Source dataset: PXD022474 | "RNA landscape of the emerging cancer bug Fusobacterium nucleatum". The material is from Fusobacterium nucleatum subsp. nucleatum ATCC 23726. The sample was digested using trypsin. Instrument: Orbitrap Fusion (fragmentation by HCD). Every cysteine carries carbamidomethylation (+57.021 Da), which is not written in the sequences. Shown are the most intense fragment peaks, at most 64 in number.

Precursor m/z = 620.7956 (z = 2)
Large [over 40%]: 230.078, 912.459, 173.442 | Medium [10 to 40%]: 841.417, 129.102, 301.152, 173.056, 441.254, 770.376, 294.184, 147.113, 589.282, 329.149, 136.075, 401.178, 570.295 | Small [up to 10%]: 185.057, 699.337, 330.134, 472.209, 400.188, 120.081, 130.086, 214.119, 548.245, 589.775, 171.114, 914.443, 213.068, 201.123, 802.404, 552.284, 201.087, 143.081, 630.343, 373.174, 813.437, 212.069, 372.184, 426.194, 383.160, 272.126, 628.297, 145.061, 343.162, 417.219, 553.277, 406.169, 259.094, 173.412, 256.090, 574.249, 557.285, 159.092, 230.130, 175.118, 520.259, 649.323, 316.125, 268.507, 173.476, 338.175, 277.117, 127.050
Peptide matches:
1) DGGVAAAEEFFK [firm]
PTMs: none
Calculated monoisotopic mass: 1239.5772 Da
Precursor mass error: -0.4 ppm
Matched intensity: 65%
Bonds covered: 10 of 11
Taxon: Fusobacterium nucleatum
Residues the ladder does not order: D1-G2
Peak assignments: imm. F (120.081), y_1-18 (129.102), y_1-17 (130.086), int(AA) (143.081), a_2 (145.061), y_1 (147.113), int(VA) (171.114), b_2 (173.056), int(AE) (201.087), b_3-18 (212.069), int(GGV) (214.119), b_3 (230.078), int(EE) (259.094), int(AAE) (272.126), y_2 (294.184), a_4 (301.152), b_4 (329.149), int(AEE) (330.134), int(AAAE) (343.162), b_5 (400.188), y_3 (441.254), y_4-18 (552.284), y_4-17 (553.277), y_4 (570.295), y_5 (699.337), y_6 (770.376), y_7 (841.417), y_8 (912.459)